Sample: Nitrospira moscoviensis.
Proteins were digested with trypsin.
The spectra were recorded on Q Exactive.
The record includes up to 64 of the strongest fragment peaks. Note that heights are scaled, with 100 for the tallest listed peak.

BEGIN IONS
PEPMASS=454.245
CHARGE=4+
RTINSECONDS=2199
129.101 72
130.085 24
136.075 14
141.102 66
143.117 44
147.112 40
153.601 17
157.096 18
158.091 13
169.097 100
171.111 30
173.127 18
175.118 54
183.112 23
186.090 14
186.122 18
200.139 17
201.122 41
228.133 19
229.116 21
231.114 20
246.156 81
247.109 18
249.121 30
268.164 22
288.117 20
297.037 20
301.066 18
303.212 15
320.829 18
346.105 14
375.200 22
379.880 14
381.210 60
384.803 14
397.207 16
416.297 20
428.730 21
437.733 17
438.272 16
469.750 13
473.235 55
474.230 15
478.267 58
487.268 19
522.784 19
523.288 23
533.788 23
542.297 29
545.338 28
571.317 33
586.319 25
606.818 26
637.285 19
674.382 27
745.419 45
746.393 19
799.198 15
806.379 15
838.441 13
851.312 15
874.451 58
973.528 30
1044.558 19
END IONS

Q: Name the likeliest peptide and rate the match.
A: GKATDLSPAVEAEEIRK
Confidence: 0.99

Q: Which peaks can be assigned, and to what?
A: 169.097 (b2-NH3), 129.101 (y1-H2O), 381.210 (y10^3), 478.267 (y8-H2O^2), 874.451 (y7), 473.235 (b5), 745.419 (y6), 143.117 (internal-AV-CO), 201.122 (internal-LS), 147.112 (y1), 571.317 (y10^2), 973.528 (y8), 171.111 (internal-AV), 545.338 (y4), 674.382 (y5), 586.319 (b6), 130.085 (y1-NH3), 523.288 (y9^2 M+1), 183.112 (internal-LS-H2O), 268.164 (internal-PAV), 229.116 (internal-DL), 428.730 (y7-H2O^2), 288.117 (internal-ATD), 416.297 (y3), 522.784 (y9^2), 1044.558 (y9), 487.268 (y8^2), 186.122 (b2), 173.127 (internal-LS-CO), 200.139 (y3-NH3^2), 437.733 (y7^2), 397.207 (internal-PAVE), 303.212 (y2)

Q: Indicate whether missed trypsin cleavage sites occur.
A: 2, C-terminal to K2 and R16.

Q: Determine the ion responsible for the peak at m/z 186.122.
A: m/z: 186.122 | Ion: b2 | Description: the first 2 residues (GK), charge 1+